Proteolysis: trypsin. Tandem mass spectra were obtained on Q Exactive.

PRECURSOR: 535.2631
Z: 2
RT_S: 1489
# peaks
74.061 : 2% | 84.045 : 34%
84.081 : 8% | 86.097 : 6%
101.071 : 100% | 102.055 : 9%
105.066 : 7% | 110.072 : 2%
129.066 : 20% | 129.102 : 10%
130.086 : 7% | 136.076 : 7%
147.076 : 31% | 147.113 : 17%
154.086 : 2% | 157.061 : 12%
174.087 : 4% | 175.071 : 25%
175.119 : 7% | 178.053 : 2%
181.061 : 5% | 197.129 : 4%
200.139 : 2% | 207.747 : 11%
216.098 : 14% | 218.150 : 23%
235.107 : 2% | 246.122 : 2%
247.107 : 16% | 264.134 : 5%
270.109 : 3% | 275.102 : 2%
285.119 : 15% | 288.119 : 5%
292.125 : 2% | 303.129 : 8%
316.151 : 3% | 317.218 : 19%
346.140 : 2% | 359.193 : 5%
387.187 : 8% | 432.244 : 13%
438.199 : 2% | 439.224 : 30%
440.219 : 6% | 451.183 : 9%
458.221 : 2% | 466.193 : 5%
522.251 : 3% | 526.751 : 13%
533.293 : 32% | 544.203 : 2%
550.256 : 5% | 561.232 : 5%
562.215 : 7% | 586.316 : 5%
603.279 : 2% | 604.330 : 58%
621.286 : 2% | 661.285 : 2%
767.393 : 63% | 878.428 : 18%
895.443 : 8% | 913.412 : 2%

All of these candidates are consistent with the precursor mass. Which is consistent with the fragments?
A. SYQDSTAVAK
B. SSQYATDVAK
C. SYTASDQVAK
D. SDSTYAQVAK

Answer: B

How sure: 99%
Marked peaks:
74.06: immonium T
84.05: immonium Q-NH3
84.08: immonium K-NH3
101.07: immonium Q
129.10: y1-H2O
130.09: y1-NH3
136.08: immonium Y
147.08: a2
147.11: y1
157.06: b2-H2O
175.07: b2
200.14: y2-H2O
216.10: internal SQ
218.15: y2
235.11: internal YA
270.11: internal ATD-H2O
285.12: b3-H2O
288.12: internal ATD
303.13: b3
316.15: internal TDV
317.22: y3
387.19: internal ATDV
432.24: y4
438.20: a4
439.22: y8-H2O++
451.18: internal YATD
466.19: b4
526.75: parent-NH3++
533.29: y5
586.32: y6-H2O
604.33: y6
767.39: y7
878.43: y8-NH3
895.44: y8